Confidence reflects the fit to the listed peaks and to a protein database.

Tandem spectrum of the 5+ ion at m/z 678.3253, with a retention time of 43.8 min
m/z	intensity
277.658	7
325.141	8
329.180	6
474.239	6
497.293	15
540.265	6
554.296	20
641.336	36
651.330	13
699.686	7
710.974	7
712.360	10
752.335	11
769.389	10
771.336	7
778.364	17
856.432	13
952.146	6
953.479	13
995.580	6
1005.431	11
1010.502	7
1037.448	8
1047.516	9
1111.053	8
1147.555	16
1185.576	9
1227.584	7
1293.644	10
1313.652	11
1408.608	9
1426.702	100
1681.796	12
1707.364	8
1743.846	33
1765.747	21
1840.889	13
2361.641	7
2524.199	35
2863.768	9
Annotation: y13+ = 1185.576, y15+ = 1313.652, y16+ = 1426.702, y19+ = 1743.846, y20+ = 1840.889, b13+ = 1037.448, b10-H2O+ = 752.335
Potential peptides: {"GNDGAVGAAGPP[Oxidation]GPTGPTGPP[Oxidation]GFP[Oxidation]GAAGAKGEAGP[Oxidation]QGAR": 0.35, "another sequence or form": 0.65}
Measured neutral mass: 3386.590 Da

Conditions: Source species: Rattus norvegicus. The peptides result from digestion with trypsin. Recorded on impact II.